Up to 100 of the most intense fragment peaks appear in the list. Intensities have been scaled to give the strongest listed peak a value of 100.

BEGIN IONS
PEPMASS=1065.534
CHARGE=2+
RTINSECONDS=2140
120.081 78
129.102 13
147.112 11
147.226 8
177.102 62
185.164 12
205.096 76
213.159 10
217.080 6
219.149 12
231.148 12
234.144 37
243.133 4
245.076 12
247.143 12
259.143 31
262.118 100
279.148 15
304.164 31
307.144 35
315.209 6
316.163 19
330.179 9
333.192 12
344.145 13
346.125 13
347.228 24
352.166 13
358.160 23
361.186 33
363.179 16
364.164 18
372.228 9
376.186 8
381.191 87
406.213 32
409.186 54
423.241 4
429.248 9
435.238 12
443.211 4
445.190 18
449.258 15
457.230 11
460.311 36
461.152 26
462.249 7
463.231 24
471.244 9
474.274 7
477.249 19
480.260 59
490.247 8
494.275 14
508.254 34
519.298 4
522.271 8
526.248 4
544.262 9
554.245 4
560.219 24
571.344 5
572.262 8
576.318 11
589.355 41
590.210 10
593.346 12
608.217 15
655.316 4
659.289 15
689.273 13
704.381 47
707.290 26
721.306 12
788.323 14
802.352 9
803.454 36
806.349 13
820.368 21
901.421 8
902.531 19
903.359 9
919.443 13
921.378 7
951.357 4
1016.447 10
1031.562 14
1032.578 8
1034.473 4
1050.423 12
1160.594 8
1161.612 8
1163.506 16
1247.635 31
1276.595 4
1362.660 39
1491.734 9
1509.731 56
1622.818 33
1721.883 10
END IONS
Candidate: GFGFVIFDSEEVVDELLSK
Chance of being right: 0.99
Chemical formula: C99H148N20O32; Calculated monoisotopic mass: 2129.0569 Da; Bond coverage: 16 of 18; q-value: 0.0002; Observed mass: 2129.053 Da; Order taken from the database: G1-F2, E11-V12
Peak labels: 120.081 -> imm F | 129.102 -> y1-H2O+ | 147.112 -> y1+ | 177.102 -> a2+ | 185.164 -> int. VI-CO | 205.096 -> b2+ | 213.159 -> int. VI | 217.080 -> int. SE | 219.149 -> int. FV-CO | 234.144 -> y2+ | 243.133 -> int. EL | 245.076 -> int. DE | 247.143 -> int. FV | 262.118 -> b3+ | 304.164 -> int. GFV | 344.145 -> int. VDE | 346.125 -> int. SEE | 347.228 -> y3+ | 352.166 -> int. FGF | 358.160 -> int. EEV | 376.186 -> int. IFD | 381.191 -> a4+ | 409.186 -> b4+ | 443.211 -> int. EVVD | 445.190 -> int. SEEV | 457.230 -> int. EEVV | 460.311 -> y4+ | 461.152 -> int. DSEE | 471.244 -> int. DELL | 480.260 -> a5+ | 490.247 -> b5-H2O+ | 508.254 -> b5+ | 571.344 -> y5-H2O+ | 589.355 -> y5+ | 704.381 -> y6+ | 803.454 -> y7+ | 1031.562 -> y9+ | 1160.594 -> y10+ | 1247.635 -> y11+ | 1362.660 -> y12+ | 1509.731 -> y13+ | 1622.818 -> y14+ | 1721.883 -> y15+

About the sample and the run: The analysed material came from Arabidopsis thaliana. The peptides result from digestion with trypsin. These are HCD spectra acquired on Orbitrap Fusion Lumos.